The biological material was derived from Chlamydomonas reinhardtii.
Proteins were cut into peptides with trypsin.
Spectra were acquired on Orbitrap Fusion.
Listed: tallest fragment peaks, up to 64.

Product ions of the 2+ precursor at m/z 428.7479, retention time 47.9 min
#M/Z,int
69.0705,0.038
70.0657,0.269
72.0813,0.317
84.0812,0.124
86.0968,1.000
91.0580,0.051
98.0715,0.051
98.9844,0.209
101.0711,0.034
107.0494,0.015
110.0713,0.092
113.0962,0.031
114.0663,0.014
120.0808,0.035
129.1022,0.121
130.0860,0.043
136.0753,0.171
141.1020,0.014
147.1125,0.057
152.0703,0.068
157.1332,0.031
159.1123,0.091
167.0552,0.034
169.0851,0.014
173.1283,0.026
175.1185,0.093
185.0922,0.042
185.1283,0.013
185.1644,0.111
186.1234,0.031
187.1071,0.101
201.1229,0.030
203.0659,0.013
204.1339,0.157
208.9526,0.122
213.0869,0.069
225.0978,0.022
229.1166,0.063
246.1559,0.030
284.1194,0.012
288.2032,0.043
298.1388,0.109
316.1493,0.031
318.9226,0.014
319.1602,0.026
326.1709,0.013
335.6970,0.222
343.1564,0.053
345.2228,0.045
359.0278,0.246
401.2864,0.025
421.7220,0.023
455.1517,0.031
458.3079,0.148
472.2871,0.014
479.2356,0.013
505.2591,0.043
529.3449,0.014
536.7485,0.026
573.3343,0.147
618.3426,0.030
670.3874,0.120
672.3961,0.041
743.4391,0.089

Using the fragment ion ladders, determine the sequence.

The precursor is at m/z 428.7479, its charge is 2+, and its neutral mass is 855.481 Da.

y ladder from the C-terminus, baseline water + proton = 19.018:
y1 175.1185: +156.1007 = R
y2 246.1559: +71.0374 = A
y3 345.2228: +99.0669 = V
y4 458.3079: +113.0851 = L/I
y5 573.3343: +115.0264 = D
y6 670.3874: +97.0531 = P
Delta (MH+ - last y): 186.10 = possibly S + V (order not shown)

What the steps support is <186.10>PDLVAR; they leave the rest open. I and L are not distinguished.

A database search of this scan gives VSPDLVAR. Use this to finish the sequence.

VS weighs 186.100, for the gap of 186.10.
Its calculated mass is 855.481 Da, and the precursor gives 855.481.

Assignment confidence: very high, 99%
Peak assignments:
70.07,imm(P)
72.08,imm(V)
86.10,imm(L/I)
159.11,a2
175.12,y1
185.09,int(SP)
187.11,b2
201.12,int(DL-CO)
213.09,int(PD)
229.12,int(DL)
246.16,y2
326.17,int(PDL)
335.70,y6 2+
345.22,y3
458.31,y4
573.33,y5
670.39,y6